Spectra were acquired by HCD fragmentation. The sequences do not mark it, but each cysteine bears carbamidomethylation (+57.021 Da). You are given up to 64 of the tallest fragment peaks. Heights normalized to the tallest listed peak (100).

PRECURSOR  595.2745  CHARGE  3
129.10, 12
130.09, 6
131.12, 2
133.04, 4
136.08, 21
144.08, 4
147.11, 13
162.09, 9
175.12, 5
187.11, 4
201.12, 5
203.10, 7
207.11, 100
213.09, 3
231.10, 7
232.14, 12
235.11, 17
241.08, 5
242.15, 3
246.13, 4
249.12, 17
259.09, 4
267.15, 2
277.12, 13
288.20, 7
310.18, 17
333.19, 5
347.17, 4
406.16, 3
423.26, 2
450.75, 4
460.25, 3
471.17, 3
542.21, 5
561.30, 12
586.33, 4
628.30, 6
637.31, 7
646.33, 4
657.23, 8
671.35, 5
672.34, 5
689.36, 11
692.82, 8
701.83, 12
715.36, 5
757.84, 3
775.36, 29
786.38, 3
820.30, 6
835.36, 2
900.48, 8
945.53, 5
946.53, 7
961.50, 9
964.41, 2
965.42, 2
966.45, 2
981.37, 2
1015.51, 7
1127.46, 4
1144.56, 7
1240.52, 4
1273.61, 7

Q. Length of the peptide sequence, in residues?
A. Residue count: 14.

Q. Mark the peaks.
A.
y1: 147.11
y2: 310.18
y3: 423.26
y4: 586.33
y5: 715.36
y7: 900.48
y7^2: 450.75
y8: 1015.51
y9: 1144.56
y10: 1273.61
y10^2: 637.31
y11^2: 701.83
y12^2: 775.36
b2: 235.11
y1-18: 129.10
y1-17: 130.09
y10-18^2: 628.30
y11-18^2: 692.82
a2: 207.11
internal EE-28: 231.10
internal EE-18: 241.08
internal FE-28: 249.12
internal EE: 259.09
internal FE: 277.12
internal FEE: 406.16
Y immonium: 136.08

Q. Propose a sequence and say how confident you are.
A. SFFEEEDGKEYIYK - confident

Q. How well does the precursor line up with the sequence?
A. The m/z calculates to 595.2736, so the error is +1.6 ppm.